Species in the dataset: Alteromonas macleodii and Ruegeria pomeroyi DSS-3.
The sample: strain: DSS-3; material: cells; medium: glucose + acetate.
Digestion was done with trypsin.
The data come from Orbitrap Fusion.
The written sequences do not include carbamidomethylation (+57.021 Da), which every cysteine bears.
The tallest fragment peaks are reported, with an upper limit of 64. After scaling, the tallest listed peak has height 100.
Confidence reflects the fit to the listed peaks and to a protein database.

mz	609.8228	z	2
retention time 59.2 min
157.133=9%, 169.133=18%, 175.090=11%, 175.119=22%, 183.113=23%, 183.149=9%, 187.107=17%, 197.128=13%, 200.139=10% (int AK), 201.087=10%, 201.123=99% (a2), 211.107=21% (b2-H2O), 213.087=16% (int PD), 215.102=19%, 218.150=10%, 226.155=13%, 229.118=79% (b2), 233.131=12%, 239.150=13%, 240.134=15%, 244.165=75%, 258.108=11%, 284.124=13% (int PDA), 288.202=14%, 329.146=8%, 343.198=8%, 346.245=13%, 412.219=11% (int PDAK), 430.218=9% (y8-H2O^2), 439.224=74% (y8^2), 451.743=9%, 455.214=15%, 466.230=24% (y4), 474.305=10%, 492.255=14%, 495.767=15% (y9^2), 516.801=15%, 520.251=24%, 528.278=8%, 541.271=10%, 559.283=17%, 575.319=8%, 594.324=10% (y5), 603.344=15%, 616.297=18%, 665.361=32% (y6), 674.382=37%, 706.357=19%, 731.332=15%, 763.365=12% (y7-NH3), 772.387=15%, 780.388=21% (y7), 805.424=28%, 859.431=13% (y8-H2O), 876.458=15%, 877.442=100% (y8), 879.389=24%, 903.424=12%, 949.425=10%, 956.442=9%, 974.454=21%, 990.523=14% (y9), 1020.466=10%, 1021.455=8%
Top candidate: EVLPDAKFGDK (99%)
Formula: C55H87N13O18
Calculated monoisotopic mass: 1217.6292 Da
Cleavages seen: 6 of 10
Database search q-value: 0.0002
From protein: Small ribosomal subunit protein uS7 (rpsG, Q5LMR3)
Position in protein: 11-21
Taxon: Ruegeria pomeroyi
Precursor neutral mass: 1217.631 Da
Stretches of unproven order: E1-V2, F8-K11
Apparently also in the isolation window: KVDTDGFDAAMAEQKAK (3+, m/z 608.96): y2 (218.150); b3 (343.198); y3 (346.245); y4 (474.305); y5 (603.344); b6 (616.297); y6 (674.382); y7 (805.424); y8 (876.458); b9 (949.425); b10 (1020.466)